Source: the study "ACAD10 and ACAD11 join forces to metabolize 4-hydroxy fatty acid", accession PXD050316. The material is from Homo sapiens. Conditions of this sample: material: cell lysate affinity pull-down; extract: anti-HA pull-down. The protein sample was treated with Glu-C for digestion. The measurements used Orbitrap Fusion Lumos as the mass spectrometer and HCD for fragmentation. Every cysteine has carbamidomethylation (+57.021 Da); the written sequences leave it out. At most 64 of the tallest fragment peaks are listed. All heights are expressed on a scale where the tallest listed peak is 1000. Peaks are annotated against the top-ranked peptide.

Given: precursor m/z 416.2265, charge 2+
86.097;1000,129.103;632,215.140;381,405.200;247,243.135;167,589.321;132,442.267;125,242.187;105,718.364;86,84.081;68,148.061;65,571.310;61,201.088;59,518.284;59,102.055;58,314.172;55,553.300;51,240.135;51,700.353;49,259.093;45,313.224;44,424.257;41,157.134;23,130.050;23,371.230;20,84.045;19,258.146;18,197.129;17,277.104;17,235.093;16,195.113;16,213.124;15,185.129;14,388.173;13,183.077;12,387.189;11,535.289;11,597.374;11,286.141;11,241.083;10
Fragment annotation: y1 +E at 148.06; y2 +E at 277.10; y3 +K at 405.20; y4 +L at 518.28; y5 +A at 589.32; y6 +E at 718.36; b2 +IE at 243.14; b3 +A at 314.17; y1-H2O at 130.05; y2-H2O at 259.09; y3-H2O at 387.19; y3-NH3 at 388.17; y5-H2O at 571.31; y6-H2O at 700.35; a2 at 215.14; internal AL-CO at 157.13; internal EA-H2O at 183.08; internal AL at 185.13; internal EA at 201.09; internal KE-H2O at 240.14; internal LK at 242.19; internal KE at 258.15; internal ALK at 313.22; internal LKE at 371.23; internal EALK at 442.27; immonium E-H2O at 84.05; immonium K-NH3 at 84.08; immonium L/I at 86.10; immonium E at 102.06
First choice: IEALKEE
ID confidence: 99%
Alternatives: none
Modified residues: none
Monoisotopic mass: 830.4385 Da
Precursor mass error: -0.1 ppm
Share of listed intensity explained: 78%
Cleavages seen: 6 of 6
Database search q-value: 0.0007